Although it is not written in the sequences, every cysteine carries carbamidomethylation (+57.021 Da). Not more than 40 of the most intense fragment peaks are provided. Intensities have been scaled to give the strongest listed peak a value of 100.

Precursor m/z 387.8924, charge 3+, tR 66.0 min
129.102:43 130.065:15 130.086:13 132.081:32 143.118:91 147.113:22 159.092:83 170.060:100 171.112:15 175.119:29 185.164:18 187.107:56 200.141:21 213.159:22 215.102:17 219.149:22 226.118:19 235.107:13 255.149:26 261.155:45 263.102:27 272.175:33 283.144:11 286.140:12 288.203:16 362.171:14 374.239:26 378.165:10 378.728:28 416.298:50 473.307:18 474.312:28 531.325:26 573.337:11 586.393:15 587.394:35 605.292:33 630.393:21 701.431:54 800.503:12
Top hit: VFDVAVDIRK
Conf.: 99%
Competing matches: nothing close
Modifications: none
Precursor mass error: +0.0 ppm
Bonds covered: 6 of 9
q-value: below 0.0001
Source protein: dTDP-4-dehydrorhamnose 3,5-epimerase (rfbC, Q1LJS1)
Residues: 82-91
Neutral mass: 1160.655 Da
Residues the ladder does not order: V1-D3, I8-R9
Annotated peaks:
| m/z | ion |
|---|---|
| 147.113 | y1+ |
| 416.298 | y3+ |
| 531.325 | y4+ |
| 630.393 | y5+ |
| 701.431 | y6+ |
| 800.503 | y7+ |
| 362.171 | b3+ |
| 129.102 | y1-H2O+ |
| 130.086 | y1-NH3+ |
| 200.141 | y3-NH3++ |
| 219.149 | a2+ |
| 286.140 | internal DVA |

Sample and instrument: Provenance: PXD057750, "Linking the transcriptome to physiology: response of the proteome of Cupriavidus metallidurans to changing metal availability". Source organism: Cupriavidus metallidurans CH34. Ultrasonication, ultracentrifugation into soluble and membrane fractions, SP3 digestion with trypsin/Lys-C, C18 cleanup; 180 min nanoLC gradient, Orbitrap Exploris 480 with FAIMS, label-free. Conditions of this sample: medium: Tris-buffered mineral salt medium with sodium gluconate. Proteolysis was carried out with trypsin. Tandem mass spectra were obtained on Orbitrap Exploris 480 by means of HCD fragmentation.